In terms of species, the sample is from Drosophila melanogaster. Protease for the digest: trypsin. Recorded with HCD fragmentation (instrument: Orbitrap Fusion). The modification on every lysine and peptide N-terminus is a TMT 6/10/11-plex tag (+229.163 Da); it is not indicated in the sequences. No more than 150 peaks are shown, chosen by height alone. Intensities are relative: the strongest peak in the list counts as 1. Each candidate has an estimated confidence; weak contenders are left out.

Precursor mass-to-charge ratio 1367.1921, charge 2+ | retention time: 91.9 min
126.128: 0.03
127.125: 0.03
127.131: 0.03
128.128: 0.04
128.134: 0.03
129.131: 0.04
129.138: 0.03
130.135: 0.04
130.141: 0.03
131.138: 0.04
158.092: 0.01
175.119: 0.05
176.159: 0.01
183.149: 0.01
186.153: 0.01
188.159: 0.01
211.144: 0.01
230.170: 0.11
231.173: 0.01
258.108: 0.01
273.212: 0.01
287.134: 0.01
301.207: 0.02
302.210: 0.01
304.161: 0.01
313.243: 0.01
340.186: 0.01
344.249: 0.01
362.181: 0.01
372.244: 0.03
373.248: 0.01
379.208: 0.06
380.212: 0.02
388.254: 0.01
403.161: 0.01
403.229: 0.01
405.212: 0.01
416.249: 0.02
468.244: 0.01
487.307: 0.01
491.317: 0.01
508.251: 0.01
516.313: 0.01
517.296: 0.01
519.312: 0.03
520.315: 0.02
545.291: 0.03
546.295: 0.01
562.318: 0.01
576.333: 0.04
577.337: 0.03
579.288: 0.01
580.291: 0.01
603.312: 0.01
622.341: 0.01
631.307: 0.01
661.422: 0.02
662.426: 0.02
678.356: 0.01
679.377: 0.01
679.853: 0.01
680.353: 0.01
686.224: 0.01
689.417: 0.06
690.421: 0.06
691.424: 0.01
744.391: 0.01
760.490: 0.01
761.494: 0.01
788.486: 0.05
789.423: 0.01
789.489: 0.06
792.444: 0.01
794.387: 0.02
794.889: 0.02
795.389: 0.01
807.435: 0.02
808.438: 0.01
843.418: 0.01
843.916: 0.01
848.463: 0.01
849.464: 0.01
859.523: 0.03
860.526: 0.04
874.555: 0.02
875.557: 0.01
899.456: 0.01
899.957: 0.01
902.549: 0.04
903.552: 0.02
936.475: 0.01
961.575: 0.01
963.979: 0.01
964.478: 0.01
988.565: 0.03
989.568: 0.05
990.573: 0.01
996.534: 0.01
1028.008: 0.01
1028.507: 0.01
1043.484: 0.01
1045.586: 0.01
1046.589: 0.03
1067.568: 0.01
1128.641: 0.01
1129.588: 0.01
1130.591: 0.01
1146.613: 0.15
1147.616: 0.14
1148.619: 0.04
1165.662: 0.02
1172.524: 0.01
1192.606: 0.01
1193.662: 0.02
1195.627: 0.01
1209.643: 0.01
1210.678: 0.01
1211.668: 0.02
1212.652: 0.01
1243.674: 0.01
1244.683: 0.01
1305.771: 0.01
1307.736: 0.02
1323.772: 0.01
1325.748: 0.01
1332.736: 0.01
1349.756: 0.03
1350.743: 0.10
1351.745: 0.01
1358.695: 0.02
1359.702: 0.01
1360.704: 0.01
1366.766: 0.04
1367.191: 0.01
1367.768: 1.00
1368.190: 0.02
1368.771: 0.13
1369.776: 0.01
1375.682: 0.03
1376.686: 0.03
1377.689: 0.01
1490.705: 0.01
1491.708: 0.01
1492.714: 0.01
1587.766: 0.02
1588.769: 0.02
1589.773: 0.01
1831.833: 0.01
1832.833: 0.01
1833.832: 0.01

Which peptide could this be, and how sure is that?
WEKPEDDGGDPIEQYLVER
Confidence in the match: 99%

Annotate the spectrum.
[(175.12, "y(1)"), (304.16, "y(2)"), (403.23, "y(3)"), (516.31, "y(4)"), (679.38, "y(5)"), (807.44, "y(6)"), (936.48, "y(7)"), (1146.61, "y(9)"), (1375.68, "y(12)"), (1490.71, "y(13)"), (1831.83, "y(16)"), (416.25, "b(1)"), (545.29, "b(2)"), (902.55, "b(3)"), (1128.64, "b(5)"), (1243.67, "b(6)"), (1358.70, "b(7)"), (1587.77, "b(10)"), (794.39, "b(10)++"), (899.46, "b(12)++"), (963.98, "b(13)++"), (1028.01, "b(14)++"), (158.09, "y(1)-NH3"), (287.13, "y(2)-NH3"), (789.42, "y(6)-H2O"), (1129.59, "y(9)-NH3"), (388.25, "a(1)"), (517.30, "a(2)"), (874.56, "a(3)"), (1367.19, "parent++"), (340.19, "PIE internal"), (405.21, "QYL internal"), (468.24, "PIEQ internal"), (631.31, "PIEQY internal"), (744.39, "PIEQYL internal"), (230.17, "whole tag"), (126.13, "reporter"), (127.13, "reporter"), (127.13, "reporter"), (128.13, "reporter"), (128.13, "reporter"), (129.13, "reporter"), (129.14, "reporter"), (130.14, "reporter"), (130.14, "reporter"), (131.14, "reporter"), (231.17, "whole tag 13C"), (546.30, "b(2) 13C"), (794.89, "b(10)++ 13C"), (795.39, "b(10)++ 13C2"), (808.44, "y(6) 13C"), (875.56, "a(3) 13C"), (899.96, "b(12)++ 13C"), (903.55, "b(3) 13C"), (964.48, "b(13)++ 13C"), (1028.51, "b(14)++ 13C"), (1130.59, "y(9)-NH3 13C"), (1147.62, "y(9) 13C"), (1148.62, "y(9) 13C2"), (1244.68, "b(6) 13C"), (1359.70, "b(7) 13C"), (1360.70, "b(7) 13C2"), (1376.69, "y(12) 13C"), (1377.69, "y(12) 13C2"), (1491.71, "y(13) 13C"), (1492.71, "y(13) 13C2"), (1588.77, "b(10) 13C"), (1589.77, "b(10) 13C2"), (1832.83, "y(16) 13C"), (1833.83, "y(16) 13C2")]